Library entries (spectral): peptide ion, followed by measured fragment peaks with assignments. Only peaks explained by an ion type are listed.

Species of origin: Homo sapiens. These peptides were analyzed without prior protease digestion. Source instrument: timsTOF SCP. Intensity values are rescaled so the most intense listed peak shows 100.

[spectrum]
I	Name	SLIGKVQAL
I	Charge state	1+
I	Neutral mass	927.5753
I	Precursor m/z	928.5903
M/Z | int [%] | assignment
313.191 | 8 | y3-H2O
314.217 | 12 | b3
371.232 | 8 | b4
412.261 | 10 | y4-H2O
499.323 | 52 | b5
541.328 | 7 | y5-NH3
570.396 | 12 | a6
580.386 | 44 | b6-H2O
598.391 | 93 | b6
615.398 | 39 | y6
726.452 | 100 | b7
728.448 | 9 | y7
797.483 | 78 | b8
911.569 | 20 | p-NH3
Estimated confidence: 99%

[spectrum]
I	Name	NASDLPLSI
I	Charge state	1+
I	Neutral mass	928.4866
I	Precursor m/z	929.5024
M/Z | int [%] | assignment
273.119 | 2 | b3
298.177 | 6 | int. PLS
371.121 | 3 | b4-NH3
388.150 | 32 | b4
411.260 | 14 | y4-H2O
429.273 | 100 | y4
473.235 | 11 | a5
483.220 | 5 | b5-H2O
484.205 | 14 | b5-NH3
501.232 | 32 | b5
524.348 | 2 | y5-H2O
542.353 | 11 | y5
570.288 | 7 | a6
581.259 | 9 | b6-NH3
598.282 | 16 | b6
683.374 | 3 | a7
711.367 | 9 | b7
744.412 | 4 | y7
780.387 | 6 | b8-H2O
781.374 | 3 | b8-NH3
798.398 | 5 | b8
Estimated confidence: 99%

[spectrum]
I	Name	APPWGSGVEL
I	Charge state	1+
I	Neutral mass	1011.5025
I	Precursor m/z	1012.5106
M/Z | int [%] | assignment
424.235 | 7 | a4
438.219 | 6 | int. PPWG
452.232 | 7 | b4
481.255 | 6 | a5
509.253 | 13 | b5
525.242 | 7 | int. PPWGS
543.273 | 5 | y6-H2O
561.291 | 11 | y6
584.283 | 12 | int. PWGSGV
596.281 | 25 | b6
625.306 | 8 | a7
653.318 | 33 | b7
724.375 | 10 | a8
747.368 | 5 | y7
752.372 | 80 | b8
844.421 | 74 | y8
853.423 | 13 | a9
863.402 | 7 | b9-H2O
881.420 | 32 | b9
941.481 | 100 | y9
994.494 | 6 | p-H2O
Estimated confidence: 99%

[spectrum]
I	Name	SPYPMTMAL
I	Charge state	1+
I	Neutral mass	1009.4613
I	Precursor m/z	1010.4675
M/Z | int [%] | assignment
312.139 | 12 | int. PMT-H2O
330.151 | 27 | int. PMT
348.159 | 13 | b3
392.164 | 4 | int. YPM
435.224 | 11 | y4
445.213 | 20 | b4
461.190 | 25 | int. PMTM
489.218 | 5 | int. PYPM
493.212 | 4 | int. YPMT
532.227 | 40 | int. PMTMA
558.230 | 6 | b5-H2O
576.251 | 16 | b5
645.310 | 10 | y6-H2O
659.285 | 21 | b6-H2O
663.322 | 100 | y6
677.295 | 27 | b6
780.338 | 5 | a7
790.328 | 6 | b7-H2O
808.337 | 19 | b7
826.384 | 22 | y7
879.385 | 15 | b8
992.449 | 3 | p-H2O
Estimated confidence: 99%